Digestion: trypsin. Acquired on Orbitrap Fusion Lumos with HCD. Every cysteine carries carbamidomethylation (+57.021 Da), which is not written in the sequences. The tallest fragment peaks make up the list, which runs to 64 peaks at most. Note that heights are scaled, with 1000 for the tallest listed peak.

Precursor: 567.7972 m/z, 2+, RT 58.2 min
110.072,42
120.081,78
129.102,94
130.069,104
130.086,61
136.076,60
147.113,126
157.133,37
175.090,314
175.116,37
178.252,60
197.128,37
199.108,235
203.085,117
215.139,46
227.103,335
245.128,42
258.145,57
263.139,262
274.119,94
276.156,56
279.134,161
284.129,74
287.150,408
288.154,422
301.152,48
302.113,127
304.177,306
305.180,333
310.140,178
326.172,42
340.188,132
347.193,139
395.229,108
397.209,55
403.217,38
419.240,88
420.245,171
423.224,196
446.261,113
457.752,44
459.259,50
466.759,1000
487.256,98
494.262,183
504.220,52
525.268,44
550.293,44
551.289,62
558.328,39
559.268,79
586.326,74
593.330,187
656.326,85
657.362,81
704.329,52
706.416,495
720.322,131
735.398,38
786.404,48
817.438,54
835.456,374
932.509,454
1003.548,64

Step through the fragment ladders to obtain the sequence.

The precursor's neutral mass is 1133.580 Da, given m/z 567.7972 and charge 2+.

y ladder (C-terminus first), start = water + proton (19.018):
y1 147.113: +128.095 = K
y2 276.156: +129.043 = E
y3 347.193: +71.037 = A
y4 446.261: +99.068 = V
y5 593.330: +147.069 = F
y6 706.416: +113.086 = L/I
y7 835.456: +129.040 = E
y8 932.509: +97.053 = P
y9 1003.548: +71.039 = A
End of the y ladder to MH+: 131.04 = M

The matched peptide reads MAPELFVAEK and has a calculated mass of 1133.579 Da. These steps cannot tell L from I.

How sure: 99%
Peaks accounted for: 120.08 [imm F] | 129.10 [y1-H2O] | 130.09 [y1-NH3] | 147.11 [y1] | 175.09 [a2] | 199.11 [int PE-CO] | 203.09 [b2] | 227.10 [int PE] | 258.15 [y2-H2O] | 276.16 [y2] | 340.19 [int PEL] | 347.19 [y3] | 446.26 [y4] | 457.75 [y8-H2O++] | 466.76 [y8++] | 487.26 [int PELF] | 586.33 [int PELFV] | 593.33 [y5] | 657.36 [int PELFVA] | 706.42 [y6] | 835.46 [y7] | 932.51 [y8] | 1003.55 [y9]